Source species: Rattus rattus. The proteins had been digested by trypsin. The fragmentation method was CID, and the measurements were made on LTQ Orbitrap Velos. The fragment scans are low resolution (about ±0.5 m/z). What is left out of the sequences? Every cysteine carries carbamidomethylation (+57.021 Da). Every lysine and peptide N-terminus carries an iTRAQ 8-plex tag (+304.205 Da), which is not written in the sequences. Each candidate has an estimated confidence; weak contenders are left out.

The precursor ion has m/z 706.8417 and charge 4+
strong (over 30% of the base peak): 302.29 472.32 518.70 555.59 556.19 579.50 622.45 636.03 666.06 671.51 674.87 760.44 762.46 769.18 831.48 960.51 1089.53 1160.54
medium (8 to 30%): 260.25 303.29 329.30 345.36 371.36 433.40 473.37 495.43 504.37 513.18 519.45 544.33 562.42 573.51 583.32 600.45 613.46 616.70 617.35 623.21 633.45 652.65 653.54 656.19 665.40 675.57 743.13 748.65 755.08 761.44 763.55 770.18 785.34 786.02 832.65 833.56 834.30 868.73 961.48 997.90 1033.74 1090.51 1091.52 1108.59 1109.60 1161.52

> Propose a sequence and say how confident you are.
QAEEARLPAEHQAEEACQPAER, 0.99

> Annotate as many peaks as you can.
b11²⁺ (769.18), y6 (760.44), y4 (472.32), b14³⁺ (622.45), y7 (831.48), b4 (762.46), b9²⁺ or y11-H2O²⁺ (636.03), y10 (1160.54), y9 (1089.53), b13³⁺ (579.50), y8 (960.51), y6+i (761.44), y7+i (832.65), y5 or b8²⁺ (600.45), y10+i (1161.52), y9+i (1090.51), b3 (633.45), y8+i (961.48), b1 (433.40), b4+i (763.55), y4+i (473.37), b13²⁺ (868.73), b6²⁺ (495.43), y5-NH3 (583.32), b15²⁺ (997.90), b2 (504.37)

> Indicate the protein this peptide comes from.
Lipopolysaccharide-responsive and beige-like anchor protein (Lrba, A0A0G2JYR4, Rattus norvegicus), residues 1130 to 1151.

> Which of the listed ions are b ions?
b1, b2, b3, b4, b6, b11, b13, b14 and b15.

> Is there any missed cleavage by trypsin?
Yes, 1: after R6.